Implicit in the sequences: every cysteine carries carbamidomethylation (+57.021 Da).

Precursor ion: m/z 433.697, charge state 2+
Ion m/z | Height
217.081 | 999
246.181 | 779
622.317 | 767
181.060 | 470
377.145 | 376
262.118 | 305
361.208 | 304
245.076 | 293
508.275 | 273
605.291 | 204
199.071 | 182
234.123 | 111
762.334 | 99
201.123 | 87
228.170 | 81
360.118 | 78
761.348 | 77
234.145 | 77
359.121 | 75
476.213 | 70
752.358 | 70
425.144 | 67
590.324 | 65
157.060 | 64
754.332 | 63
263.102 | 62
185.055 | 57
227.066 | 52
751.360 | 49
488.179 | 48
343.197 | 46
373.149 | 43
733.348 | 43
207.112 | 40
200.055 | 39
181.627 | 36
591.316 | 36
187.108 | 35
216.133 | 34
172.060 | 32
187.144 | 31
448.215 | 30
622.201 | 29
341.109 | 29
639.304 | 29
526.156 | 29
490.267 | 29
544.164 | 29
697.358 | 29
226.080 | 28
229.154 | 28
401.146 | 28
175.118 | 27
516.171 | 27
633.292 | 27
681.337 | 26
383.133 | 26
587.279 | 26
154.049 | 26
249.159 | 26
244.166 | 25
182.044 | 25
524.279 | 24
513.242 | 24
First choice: DENFDVK, 99%
Mods: none; Molecular formula: C37H55N9O15; Theoretical neutral mass: 865.3818 Da; Intensity explained: 68%; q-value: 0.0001; Measured neutral mass: 865.379 Da; Order not fixed by the main ion series: V6-K7
Fragment matches: {"a2": 217.081, "b2-H2O": 227.066, "y2-H2O": 228.170, "y2-NH3": 229.154, "internal NF-CO": 234.123, "b2": 245.076, "y2": 246.181, "internal NF": 262.118, "internal FD": 263.102, "b3-H2O": 341.109, "y3-H2O": 343.197, "b3": 359.121, "y3": 361.208, "internal NFD": 377.145, "internal NFDV": 476.213, "b4-H2O": 488.179, "y4-H2O": 490.267, "y4": 508.275, "y5-NH3": 605.291, "y5": 622.317, "y6-H2O": 733.348, "y6": 751.360}

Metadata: The sample material stems from Saccharomyces cerevisiae. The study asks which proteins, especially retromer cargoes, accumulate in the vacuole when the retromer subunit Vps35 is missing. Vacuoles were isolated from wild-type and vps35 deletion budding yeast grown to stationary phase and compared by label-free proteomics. The proteins had been digested by trypsin. Fragmentation: HCD; instrument: Orbitrap Eclipse.